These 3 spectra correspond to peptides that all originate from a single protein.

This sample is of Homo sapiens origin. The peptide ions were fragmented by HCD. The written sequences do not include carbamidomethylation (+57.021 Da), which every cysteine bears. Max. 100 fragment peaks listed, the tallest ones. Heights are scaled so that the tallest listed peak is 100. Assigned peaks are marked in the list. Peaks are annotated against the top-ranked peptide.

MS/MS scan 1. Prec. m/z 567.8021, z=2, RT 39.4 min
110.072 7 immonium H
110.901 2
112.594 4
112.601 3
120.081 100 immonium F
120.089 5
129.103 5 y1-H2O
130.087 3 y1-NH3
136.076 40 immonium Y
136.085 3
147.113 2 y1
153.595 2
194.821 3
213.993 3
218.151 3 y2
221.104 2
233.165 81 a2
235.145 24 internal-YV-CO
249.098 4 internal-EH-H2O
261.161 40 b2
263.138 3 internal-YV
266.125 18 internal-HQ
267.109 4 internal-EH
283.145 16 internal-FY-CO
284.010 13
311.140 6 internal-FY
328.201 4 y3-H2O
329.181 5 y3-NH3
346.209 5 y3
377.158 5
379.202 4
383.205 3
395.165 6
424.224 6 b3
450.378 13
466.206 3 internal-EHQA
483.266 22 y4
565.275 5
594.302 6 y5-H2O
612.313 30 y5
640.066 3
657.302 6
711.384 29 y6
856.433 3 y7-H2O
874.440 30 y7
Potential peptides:
1. LFYVEHQAK, firm, 99%

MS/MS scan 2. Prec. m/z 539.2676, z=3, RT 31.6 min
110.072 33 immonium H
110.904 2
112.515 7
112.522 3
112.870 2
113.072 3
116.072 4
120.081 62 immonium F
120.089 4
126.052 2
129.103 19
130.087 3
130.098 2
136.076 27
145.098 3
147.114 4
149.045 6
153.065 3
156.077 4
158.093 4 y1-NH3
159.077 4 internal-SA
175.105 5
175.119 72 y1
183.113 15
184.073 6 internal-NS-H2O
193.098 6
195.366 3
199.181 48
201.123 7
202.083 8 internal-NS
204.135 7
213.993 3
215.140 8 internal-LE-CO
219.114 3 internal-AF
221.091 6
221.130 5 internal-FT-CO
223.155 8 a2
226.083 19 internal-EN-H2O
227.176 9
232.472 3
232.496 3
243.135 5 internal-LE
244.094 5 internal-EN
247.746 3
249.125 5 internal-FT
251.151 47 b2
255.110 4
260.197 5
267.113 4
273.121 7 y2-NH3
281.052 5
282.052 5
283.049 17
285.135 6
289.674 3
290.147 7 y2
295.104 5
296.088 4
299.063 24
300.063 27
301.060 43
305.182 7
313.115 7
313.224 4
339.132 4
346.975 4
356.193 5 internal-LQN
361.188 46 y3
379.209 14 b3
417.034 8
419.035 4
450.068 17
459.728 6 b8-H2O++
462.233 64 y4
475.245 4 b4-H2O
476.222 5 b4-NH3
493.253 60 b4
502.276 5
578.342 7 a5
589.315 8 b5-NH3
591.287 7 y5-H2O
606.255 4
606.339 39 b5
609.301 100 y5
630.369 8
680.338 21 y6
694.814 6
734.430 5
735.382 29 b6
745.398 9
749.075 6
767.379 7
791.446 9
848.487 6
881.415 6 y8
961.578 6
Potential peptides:
1. HLQNLENSAFTADR, firm, 99%

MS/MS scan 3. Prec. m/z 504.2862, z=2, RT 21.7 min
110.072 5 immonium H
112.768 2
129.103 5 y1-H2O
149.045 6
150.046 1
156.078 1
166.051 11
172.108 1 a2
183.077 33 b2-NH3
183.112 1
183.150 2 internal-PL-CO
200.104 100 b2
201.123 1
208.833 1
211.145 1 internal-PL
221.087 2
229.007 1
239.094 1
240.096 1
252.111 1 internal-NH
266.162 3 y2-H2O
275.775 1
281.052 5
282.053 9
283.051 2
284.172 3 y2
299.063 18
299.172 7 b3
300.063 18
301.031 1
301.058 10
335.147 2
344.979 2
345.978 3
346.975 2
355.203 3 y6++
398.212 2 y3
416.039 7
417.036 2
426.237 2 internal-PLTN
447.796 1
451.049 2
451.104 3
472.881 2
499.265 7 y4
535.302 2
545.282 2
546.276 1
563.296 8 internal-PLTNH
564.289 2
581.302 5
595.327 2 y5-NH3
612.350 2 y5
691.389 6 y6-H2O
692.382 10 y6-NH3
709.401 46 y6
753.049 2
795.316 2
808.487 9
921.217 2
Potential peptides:
1. AQVPLTNHK, firm, 99%

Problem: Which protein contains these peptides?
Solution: Ubiquitin carboxyl-terminal hydrolase 3 (USP3, Q9Y6I4).

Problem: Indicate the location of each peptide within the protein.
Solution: AQVPLTNHK (64-72), HLQNLENSAFTADR (117-130), LFYVEHQAK (506-514).

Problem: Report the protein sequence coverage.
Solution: 32 of 520 residues covered (6%).